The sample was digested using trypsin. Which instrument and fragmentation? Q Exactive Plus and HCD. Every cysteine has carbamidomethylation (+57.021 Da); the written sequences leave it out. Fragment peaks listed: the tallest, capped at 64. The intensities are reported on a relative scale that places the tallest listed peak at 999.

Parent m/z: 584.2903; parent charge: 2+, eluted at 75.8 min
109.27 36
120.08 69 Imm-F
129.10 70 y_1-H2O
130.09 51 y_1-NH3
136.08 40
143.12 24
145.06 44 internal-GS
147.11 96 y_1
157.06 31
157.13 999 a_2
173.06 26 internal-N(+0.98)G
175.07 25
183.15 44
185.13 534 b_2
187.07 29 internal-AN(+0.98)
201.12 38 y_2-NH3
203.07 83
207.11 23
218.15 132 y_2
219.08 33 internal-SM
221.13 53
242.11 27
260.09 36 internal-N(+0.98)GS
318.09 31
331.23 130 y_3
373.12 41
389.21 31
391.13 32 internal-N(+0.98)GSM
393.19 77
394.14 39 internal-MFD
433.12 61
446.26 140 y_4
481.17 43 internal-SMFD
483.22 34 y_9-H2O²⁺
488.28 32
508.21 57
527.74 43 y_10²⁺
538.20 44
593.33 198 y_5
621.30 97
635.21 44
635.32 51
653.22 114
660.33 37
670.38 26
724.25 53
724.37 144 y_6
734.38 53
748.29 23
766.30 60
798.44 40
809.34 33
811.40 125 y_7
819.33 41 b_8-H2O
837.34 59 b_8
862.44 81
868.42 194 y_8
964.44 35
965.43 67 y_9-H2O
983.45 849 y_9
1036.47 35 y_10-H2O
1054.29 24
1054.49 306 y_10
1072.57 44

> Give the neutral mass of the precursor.
The expression (m/z − 1.00728) × 2 evaluates to 1166.566 Da.

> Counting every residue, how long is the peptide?
It contains 11 residues.

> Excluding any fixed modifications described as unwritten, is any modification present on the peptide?
Yes, specifically deamidation on N3.

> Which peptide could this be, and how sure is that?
{"LAN(+0.98)GSMFDIAK": "very high"}

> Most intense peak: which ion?
That peak, m/z 157.13, is a_2: the first 2 residues (LA), charge 1+, minus CO.

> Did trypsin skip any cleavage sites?
No site was missed.